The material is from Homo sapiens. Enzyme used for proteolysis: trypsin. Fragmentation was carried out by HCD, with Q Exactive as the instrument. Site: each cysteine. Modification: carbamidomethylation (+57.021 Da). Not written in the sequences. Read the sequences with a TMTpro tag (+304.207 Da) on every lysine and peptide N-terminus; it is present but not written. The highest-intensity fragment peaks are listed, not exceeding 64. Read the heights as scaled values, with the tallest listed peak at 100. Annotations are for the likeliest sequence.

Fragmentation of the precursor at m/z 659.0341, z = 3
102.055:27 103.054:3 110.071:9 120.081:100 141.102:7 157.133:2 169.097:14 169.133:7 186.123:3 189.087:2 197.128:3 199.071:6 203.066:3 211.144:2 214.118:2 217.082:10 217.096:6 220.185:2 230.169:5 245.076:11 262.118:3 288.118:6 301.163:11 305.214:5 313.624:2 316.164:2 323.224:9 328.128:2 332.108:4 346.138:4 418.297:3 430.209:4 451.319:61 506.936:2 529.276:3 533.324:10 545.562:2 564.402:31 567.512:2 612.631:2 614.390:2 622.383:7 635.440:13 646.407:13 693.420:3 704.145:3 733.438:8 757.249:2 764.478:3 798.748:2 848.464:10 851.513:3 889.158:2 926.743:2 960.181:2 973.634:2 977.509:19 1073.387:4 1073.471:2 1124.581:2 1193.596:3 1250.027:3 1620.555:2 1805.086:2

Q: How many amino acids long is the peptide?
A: 12 residues long.

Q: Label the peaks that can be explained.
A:
- y1 +K, 451.32
- y2 +I, 564.40
- y3 +A, 635.44
- y4 +E, 764.48
- y5 +S, 851.51
- b1 +L, 418.30
- b2 +D, 533.32
- b3 +I, 646.41
- b4 +S, 733.44
- b5 +D, 848.46
- b6 +E, 977.51
- b7 +F, 1124.58
- b8-H2O, 1193.60
- SE-CO internal, 189.09
- SE-H2O internal, 199.07
- SD internal, 203.07
- SE internal, 217.08
- DE internal, 245.08
- SEA internal, 288.12
- SDE internal, 332.11
- E immonium, 102.06
- F immonium, 120.08
- cleaved tag, 305.21

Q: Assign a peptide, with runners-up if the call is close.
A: LDISDEFSEAIK (confidence 99%)

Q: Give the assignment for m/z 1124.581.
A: m/z 1124.581, ion b7, the first 7 residues (LDISDEF), charge 1+.

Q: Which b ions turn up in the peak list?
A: b1, b2, b3, b4, b5, b6 and b7.

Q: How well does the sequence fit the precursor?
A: The calculated m/z comes out at 659.0342, for an error of -0.1 ppm.

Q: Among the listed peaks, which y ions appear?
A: y1, y2, y3, y4 and y5.